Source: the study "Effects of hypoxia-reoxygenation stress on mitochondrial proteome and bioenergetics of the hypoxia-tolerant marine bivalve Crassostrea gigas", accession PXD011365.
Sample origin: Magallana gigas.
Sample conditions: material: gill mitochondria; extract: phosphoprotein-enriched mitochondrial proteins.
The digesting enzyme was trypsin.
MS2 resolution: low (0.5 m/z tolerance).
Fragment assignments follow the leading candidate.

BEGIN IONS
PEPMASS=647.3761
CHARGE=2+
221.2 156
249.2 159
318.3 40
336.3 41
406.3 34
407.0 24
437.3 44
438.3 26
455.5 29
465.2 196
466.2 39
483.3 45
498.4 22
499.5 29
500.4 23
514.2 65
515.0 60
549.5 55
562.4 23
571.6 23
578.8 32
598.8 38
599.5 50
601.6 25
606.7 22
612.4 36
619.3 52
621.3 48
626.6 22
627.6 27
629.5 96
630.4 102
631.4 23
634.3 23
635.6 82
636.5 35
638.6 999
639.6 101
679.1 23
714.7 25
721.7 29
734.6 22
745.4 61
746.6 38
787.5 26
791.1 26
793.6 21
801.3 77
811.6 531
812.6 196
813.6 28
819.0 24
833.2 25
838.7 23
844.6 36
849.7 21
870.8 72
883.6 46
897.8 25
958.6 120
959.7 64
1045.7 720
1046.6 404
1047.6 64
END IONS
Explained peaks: 811.6 [y7], 958.6 [y8], 1045.7 [y9], 249.2 [b2], 336.3 [b3], 483.3 [b4], 793.6 [y7-H2O], 318.3 [b3-H2O], 465.2 [b4-H2O], 562.4 [b5-H2O], 221.2 [a2], 638.6 [prec-H2O²⁺], 466.2 [b4-H2O iso1], 812.6 [y7 iso1], 959.7 [y8 iso1], 1046.6 [y9 iso1]
Proposed sequence: TFSFPIELVLK
P(correct): 99%
Modifications: none
Elemental formula: C64H100N12O16
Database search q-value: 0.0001
Precursor neutral mass: 1292.738 Da
Order not shown by the fragments: T1-F2, P5-K11